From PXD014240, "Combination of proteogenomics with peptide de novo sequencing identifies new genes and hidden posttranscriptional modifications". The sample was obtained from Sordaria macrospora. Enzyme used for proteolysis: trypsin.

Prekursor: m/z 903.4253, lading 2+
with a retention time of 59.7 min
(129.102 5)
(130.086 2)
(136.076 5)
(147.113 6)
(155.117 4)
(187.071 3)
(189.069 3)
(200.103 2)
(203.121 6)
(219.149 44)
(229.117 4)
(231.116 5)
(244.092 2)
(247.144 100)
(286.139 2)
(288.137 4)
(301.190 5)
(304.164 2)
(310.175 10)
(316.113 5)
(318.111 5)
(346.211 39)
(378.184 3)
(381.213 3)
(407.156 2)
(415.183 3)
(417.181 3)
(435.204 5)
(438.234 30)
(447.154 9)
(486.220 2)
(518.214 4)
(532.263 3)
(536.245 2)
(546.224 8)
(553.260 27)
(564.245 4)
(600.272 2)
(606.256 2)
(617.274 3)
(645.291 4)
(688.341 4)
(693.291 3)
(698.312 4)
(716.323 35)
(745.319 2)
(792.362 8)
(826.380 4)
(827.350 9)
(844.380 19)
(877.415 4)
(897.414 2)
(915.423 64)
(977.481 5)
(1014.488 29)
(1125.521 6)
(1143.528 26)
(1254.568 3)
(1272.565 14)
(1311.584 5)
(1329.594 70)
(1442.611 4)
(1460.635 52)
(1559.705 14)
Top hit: no reliable match